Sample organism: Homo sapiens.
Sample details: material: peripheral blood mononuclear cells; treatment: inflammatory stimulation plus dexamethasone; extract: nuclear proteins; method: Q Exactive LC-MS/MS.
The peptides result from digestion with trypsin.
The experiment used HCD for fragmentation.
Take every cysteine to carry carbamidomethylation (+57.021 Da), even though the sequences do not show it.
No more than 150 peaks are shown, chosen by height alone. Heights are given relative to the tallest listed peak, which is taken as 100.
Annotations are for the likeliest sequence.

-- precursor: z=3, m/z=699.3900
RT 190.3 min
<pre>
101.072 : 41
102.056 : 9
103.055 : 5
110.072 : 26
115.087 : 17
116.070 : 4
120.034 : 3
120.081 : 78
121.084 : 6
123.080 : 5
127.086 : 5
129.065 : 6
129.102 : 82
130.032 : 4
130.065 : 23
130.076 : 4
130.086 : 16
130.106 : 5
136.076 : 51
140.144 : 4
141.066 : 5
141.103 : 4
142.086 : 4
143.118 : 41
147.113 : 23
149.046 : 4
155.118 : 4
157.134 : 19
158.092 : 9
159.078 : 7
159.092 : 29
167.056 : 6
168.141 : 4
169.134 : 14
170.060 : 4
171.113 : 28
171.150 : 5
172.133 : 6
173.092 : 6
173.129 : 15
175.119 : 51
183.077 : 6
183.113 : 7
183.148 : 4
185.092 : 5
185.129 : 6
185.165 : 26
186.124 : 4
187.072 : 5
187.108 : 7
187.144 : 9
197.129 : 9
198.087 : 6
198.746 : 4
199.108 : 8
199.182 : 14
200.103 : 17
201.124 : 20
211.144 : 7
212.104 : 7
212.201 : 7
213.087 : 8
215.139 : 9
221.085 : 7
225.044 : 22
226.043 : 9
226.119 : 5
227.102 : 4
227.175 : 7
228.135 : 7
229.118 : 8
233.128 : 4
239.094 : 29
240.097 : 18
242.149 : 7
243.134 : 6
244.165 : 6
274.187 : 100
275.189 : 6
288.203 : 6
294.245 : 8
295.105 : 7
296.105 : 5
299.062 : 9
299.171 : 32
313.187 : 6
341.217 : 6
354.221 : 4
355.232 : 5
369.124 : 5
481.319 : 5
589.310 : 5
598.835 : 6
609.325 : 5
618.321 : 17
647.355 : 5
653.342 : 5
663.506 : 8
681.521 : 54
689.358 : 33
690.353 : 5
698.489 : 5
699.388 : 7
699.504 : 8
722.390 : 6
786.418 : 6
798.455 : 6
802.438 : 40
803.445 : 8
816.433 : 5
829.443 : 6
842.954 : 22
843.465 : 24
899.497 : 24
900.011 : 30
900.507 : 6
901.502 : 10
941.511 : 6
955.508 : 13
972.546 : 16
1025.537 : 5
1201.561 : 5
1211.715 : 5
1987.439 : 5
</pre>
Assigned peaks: [(175.119, "y1"), (274.187, "y2"), (618.321, "y5"), (689.358, "y6"), (802.438, "y7"), (901.502, "y8"), (972.546, "y9"), (786.418, "y13 2+"), (842.954, "y14 2+"), (899.497, "y15 2+"), (171.113, "b2"), (299.171, "b3"), (158.092, "y1-NH3"), (143.118, "a2"), (699.388, "precursor 3+"), (313.187, "internal AQL"), (355.232, "internal QLL"), (101.072, "imm. Q"), (102.056, "imm. E"), (159.092, "imm. W"), (275.189, "y2 isotope"), (803.445, "y7 isotope")]
Likeliest peptide: VAQLLERWQAVLAQTDVR [confident]
Mods: none | Calculated monoisotopic mass: 2095.1538 Da | Mass error: -2.7 ppm | Matched intensity: 33% | Backbone bonds with an ion: 11 of 17 | Source protein: Plectin (PLEC, Q15149) | Species: Homo sapiens | Precursor neutral mass: 2095.148 Da | Stretches of unproven order: V1-A2, E6-Q9, Q14-D16